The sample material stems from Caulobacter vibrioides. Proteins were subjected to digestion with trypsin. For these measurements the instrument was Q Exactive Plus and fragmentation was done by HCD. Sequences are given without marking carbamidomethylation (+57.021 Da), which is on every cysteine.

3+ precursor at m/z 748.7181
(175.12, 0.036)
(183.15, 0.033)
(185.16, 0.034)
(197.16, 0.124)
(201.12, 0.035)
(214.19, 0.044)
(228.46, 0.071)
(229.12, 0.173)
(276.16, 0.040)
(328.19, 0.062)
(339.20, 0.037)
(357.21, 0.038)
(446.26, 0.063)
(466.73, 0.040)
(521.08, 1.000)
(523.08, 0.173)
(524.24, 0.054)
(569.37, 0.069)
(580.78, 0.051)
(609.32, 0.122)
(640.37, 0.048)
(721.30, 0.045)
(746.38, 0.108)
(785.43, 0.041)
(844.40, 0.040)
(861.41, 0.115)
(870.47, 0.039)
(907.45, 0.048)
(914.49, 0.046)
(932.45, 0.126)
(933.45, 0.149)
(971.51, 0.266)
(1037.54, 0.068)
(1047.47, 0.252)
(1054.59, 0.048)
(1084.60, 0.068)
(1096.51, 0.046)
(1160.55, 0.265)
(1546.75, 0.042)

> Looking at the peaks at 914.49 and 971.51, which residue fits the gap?
With a residue mass of 57.02, glycine (G) matches the gap of 57.02.

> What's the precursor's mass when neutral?
2243.132 Da, which is the difference m/z − 1.00728 multiplied by 3.

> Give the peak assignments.
internal-ID-28 = 201.12 | a2 = 214.19 | internal-ID = 229.12 | y2 = 276.16 | internal-DLV = 328.19 | b3-18 = 339.20 | b3 = 357.21 | y4 = 446.26 | y8(2+) = 466.73 | y9(2+) = 524.24 | b5 = 569.37 | y10(2+) = 580.78 | y5 = 609.32 | y6 = 746.38 | b7 = 785.43 | y7-17 = 844.40 | y7 = 861.41 | b8 = 914.49 | y8 = 932.45 | b9 = 971.51 | y9 = 1047.47 | b10 = 1084.60 | y10 = 1160.55 | y14 = 1546.75

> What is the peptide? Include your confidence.
  KIDLVESEGILDADHYGLEK (high)
Looks chimeric with: VRDVAVGPDGAIYVLTDEGDGK [z=3] - b6 = 640.37 | y7 = 721.30 | y9 = 933.45 | y10 = 1096.51